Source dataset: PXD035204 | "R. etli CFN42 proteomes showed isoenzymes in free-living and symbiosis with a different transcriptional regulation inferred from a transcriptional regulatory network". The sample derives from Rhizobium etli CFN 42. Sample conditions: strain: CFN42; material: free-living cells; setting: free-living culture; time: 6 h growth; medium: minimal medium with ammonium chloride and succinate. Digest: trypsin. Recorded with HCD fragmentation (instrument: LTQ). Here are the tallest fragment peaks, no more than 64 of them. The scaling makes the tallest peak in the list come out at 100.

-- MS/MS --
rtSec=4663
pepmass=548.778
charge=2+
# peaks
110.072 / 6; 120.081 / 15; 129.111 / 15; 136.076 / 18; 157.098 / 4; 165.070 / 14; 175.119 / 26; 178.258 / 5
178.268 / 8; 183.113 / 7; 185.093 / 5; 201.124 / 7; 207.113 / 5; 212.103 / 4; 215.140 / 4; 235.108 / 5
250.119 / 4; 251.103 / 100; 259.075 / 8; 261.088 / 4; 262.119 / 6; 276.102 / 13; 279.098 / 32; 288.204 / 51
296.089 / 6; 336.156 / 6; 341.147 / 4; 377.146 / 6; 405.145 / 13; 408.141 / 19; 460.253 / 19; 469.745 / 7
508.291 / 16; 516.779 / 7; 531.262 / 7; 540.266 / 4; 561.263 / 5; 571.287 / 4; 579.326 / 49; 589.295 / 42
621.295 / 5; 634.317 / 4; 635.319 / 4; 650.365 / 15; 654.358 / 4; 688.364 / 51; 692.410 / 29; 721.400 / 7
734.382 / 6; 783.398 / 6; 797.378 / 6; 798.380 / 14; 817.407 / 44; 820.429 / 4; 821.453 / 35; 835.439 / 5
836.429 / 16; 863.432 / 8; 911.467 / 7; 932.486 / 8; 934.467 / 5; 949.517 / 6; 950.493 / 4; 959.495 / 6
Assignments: [(175.119, "y_1 +R"), (288.204, "y_2 +I"), (508.291, "y_4 +GY"), (579.326, "y_5 +A"), (692.410, "y_6 +I"), (821.453, "y_7 +E"), (949.517, "y_8 +Q"), (276.102, "b_2 +M[Oxidation]Q"), (405.145, "b_3 +E"), (932.486, "y_8-NH3"), (212.103, "b_2-CH4SO"), (259.075, "b_2-NH3"), (341.147, "b_3-CH4SO"), (377.146, "a_3"), (516.779, "p-CH4SO++"), (540.266, "p-NH3++"), (136.076, "Y immonium")]
Top hit: M[Oxidation]QEIAGYIR
How sure: 99%
Formula: C47H77N13O15S
Calculated monoisotopic mass: 1095.5383 Da
Backbone bonds with an ion: 7 of 8
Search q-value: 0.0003